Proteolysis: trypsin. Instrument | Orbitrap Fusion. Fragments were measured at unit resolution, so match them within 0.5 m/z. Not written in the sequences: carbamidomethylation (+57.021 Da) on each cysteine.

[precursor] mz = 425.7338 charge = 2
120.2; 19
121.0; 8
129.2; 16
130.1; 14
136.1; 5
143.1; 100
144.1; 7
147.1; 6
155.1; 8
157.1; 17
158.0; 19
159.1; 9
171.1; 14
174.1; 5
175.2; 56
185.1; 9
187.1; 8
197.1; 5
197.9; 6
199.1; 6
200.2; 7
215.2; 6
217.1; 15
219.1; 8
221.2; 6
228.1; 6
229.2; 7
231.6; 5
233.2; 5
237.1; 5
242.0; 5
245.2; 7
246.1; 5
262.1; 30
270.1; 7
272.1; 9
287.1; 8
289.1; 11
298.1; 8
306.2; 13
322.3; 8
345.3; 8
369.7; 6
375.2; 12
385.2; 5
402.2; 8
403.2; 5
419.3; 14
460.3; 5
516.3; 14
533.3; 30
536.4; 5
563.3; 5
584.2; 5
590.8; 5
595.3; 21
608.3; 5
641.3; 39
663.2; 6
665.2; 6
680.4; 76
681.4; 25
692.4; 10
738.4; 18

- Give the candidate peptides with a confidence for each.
  AVFNLMR
Certainty: confident, 99%

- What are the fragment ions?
  120.2 → immonium F
143.1 → a(2)
157.1 → y(1)-H2O
171.1 → b(2)
175.2 → y(1)
289.1 → y(2)-NH3
306.2 → y(2)
402.2 → y(3)-NH3
419.3 → y(3)
516.3 → y(4)-NH3
533.3 → y(4)
680.4 → y(5)
681.4 → y(5) 13C

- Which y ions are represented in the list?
  y1, y2, y3, y4 and y5.